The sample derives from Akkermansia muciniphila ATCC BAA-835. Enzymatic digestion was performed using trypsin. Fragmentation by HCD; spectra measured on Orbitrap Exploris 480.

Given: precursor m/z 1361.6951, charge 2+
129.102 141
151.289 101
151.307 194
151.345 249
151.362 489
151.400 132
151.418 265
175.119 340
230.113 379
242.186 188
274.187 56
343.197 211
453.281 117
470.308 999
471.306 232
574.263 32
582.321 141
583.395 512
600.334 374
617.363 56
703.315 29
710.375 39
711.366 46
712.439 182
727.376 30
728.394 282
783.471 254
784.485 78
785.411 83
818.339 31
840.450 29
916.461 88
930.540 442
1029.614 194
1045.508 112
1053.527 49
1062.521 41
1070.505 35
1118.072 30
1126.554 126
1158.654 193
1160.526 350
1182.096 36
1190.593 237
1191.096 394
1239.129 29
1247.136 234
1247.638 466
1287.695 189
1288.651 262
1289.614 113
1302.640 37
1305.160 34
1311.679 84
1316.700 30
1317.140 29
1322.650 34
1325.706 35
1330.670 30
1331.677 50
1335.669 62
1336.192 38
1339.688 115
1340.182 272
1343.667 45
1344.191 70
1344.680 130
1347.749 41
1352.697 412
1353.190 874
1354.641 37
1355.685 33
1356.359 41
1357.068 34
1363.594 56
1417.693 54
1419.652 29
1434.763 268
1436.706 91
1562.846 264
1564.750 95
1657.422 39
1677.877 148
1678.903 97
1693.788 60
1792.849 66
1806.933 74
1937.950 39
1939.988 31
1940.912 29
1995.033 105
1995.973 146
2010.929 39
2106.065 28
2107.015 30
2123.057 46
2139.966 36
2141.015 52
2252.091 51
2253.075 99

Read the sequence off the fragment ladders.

The precursor sits at m/z 1361.6951 with charge 2+, so the neutral mass is 2721.376 Da.

y series, read from the C-terminus, beginning at water plus a proton (19.018):
y1 175.119: +156.101 = R
y2 274.187: +99.068 = V
y4 470.308: +196.121 = a gap (could be P + V, in either order)
y5 583.395: +113.087 = L/I
y6 712.439: +129.044 = E
y7 783.471: +71.032 = A
y8 930.540: +147.069 = F
y9 1029.614: +99.074 = V
y10 1158.654: +129.040 = E
y11 1287.695: +129.041 = E
y12 1434.763: +147.068 = F
y13 1562.846: +128.083 = K
y14 1677.877: +115.031 = D
y15 1806.933: +129.056 = E
y(n) 2123.057: +316.124 = a stretch that the mass alone does not identify
y(n) 2252.091: +129.034 = E
Last y ion to whole peptide (MH+): 470.29 = a stretch that the mass alone does not identify

The b ladder begins at 1.007 (a proton) and is read from the N-terminus:
b2 230.113: +229.106 = a gap (could be Q + T, in either order)
b3 343.197: +113.084 = L/I
b5 600.334: +257.137 = a gap (could be E + K, or R + T, in either order)
b6 728.394: +128.060 = Q
b7 785.411: +57.017 = G
b8 916.461: +131.050 = M
b9 1045.508: +129.047 = E
b10 1160.526: +115.018 = D
b(n) 1564.750: +404.224 = a stretch that the mass alone does not identify
b(n) 1693.788: +129.038 = E
b(n) 1792.849: +99.061 = V
b(n) 2253.075: +460.226 = a stretch that the mass alone does not identify

Joining the ladders at b 343.197 and y 2252.091: 128.10 = K

That gives <229.106>LKEQGMEDKFEEVFAEL<196.121>VR; these steps do not settle the rest. L stands for leucine or isoleucine, which have the same mass.

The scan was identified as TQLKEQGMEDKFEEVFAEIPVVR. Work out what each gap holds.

Gap 229.106 -> TQ (229.106)
Gap 196.121 -> PV (196.121)
Calculated mass 2721.368 Da; observed 2721.376 Da.

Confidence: 99%
What each peak is: y(1) = 175.12; b(2) = 230.11; internal-LK = 242.19; y(2) = 274.19; b(3) = 343.20; b(4)-H2O = 453.28; y(4) = 470.31; b(5)-H2O = 582.32; y(5) = 583.40; b(5) = 600.33; b(6)-H2O = 710.38; b(6)-NH3 = 711.37; y(6) = 712.44; b(6) = 728.39; y(7) = 783.47; b(7) = 785.41; b(8) = 916.46; y(8) = 930.54; y(9) = 1029.61; b(9) = 1045.51; y(18)-NH3²⁺ = 1053.53; b(18)²⁺ = 1070.51; y(19)²⁺ = 1126.55; y(10) = 1158.65; b(10) = 1160.53; y(20)-NH3²⁺ = 1182.10; y(20)²⁺ = 1190.59; y(20)²⁺ isotope = 1191.10; y(21)²⁺ = 1247.14; y(21)²⁺ isotope = 1247.64; y(11) = 1287.70; y(22)-NH3²⁺ = 1302.64; p-H2O²⁺ = 1352.70; p-NH3²⁺ = 1353.19; b(12)-H2O = 1417.69; y(12) = 1434.76; y(13) = 1562.85; b(13) = 1564.75; y(14) = 1677.88; b(14) = 1693.79; b(15) = 1792.85; y(15) = 1806.93; y(16) = 1937.95; b(17) = 2010.93; y(18) = 2123.06; b(18) = 2139.97; y(19) = 2252.09; b(19) = 2253.08